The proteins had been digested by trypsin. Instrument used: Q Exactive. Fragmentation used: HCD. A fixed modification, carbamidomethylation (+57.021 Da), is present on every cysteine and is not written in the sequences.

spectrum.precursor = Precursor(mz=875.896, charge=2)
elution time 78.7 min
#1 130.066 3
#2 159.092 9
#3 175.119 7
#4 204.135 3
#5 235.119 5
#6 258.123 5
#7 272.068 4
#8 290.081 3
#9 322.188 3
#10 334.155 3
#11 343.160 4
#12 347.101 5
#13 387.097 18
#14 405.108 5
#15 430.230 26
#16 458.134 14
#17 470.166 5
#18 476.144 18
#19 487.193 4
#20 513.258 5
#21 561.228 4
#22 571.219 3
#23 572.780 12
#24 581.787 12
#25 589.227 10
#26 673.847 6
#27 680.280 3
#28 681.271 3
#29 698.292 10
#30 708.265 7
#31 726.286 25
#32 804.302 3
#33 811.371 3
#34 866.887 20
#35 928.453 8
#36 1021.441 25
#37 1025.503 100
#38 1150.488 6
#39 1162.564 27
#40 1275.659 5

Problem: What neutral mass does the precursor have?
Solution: (m/z − 1.00728) × 2 = 1749.777 Da.

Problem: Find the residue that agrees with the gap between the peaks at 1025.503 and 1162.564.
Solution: The match is histidine (H): gap 137.061, residue mass 137.059.

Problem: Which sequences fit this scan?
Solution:
1. ECDAIHPGYGFLSER, near certain, 99%

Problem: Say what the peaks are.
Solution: y1+ (175.119), y8+ (928.453), y9+ (1025.503), y9++ (513.258), y10+ (1162.564), y10++ (581.787), y11+ (1275.659), y12++ (673.847), y14++ (811.371), b2+ (290.081), b3+ (405.108), b4+ (476.144), b5+ (589.227), b6+ (726.286), y10-H2O++ (572.780), b2-H2O+ (272.068), b3-H2O+ (387.097), b4-H2O+ (458.134), b5-H2O+ (571.219), a6+ (698.292), parent-H2O++ (866.887), HP internal (235.119), AIH internal (322.188), CDA internal (347.101)

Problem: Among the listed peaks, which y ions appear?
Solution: y1, y8, y9, y10, y11, y12 and y14.

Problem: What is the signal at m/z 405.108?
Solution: m/z 405.108 is labelled b3+, which refers to the first 3 residues (ECD), charge 1+.

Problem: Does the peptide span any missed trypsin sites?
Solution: No site was missed.